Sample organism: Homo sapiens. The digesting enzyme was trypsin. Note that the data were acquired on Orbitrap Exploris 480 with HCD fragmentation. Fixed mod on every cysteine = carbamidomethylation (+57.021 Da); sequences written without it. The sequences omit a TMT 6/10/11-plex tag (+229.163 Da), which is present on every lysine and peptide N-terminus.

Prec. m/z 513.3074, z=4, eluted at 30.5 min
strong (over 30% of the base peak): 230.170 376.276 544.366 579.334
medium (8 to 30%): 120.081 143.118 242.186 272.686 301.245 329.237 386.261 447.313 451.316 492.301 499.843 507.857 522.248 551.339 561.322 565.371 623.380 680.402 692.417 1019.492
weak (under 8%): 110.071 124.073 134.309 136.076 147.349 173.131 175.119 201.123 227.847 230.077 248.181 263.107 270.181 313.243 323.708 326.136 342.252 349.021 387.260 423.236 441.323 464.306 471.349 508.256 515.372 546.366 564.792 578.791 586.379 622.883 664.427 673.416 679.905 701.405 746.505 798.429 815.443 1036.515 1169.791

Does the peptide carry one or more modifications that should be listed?
Nope.

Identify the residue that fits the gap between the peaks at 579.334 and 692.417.
The distance between the peaks is 113.083, which fits the residue mass of leucine or isoleucine (L/I), 113.084.

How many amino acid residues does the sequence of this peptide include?
The peptide has 12 residues.

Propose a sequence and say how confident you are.
VYSLNDDLKPAK, confident, 99%

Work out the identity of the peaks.
136.076 = imm(Y); 201.123 = internal SL; 230.077 = internal ND; 230.170 = intact tag; 272.686 = y3^2+; 301.245 = a1; 329.237 = b1; 376.276 = y1; 447.313 = y2; 451.316 = y4^2+; 464.306 = a2; 471.349 = internal LK; 492.301 = b2; 507.857 = y5^2+; 544.366 = y3; 551.339 = a3; 561.322 = b3-H2O; 565.371 = y6^2+; 579.334 = b3; 586.379 = internal DLK; 622.883 = y7^2+; 623.380 = y7^2+ iso1; 664.427 = a4; 679.905 = y8^2+; 692.417 = b4; 701.405 = internal DDLK; 1019.492 = b7-NH3; 1036.515 = b7

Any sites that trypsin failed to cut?
Missed sites: 0.

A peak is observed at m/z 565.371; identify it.
The peak at m/z 565.371 comes from y6^2+, that is, the last 6 residues (DLKPAK), charge 2+.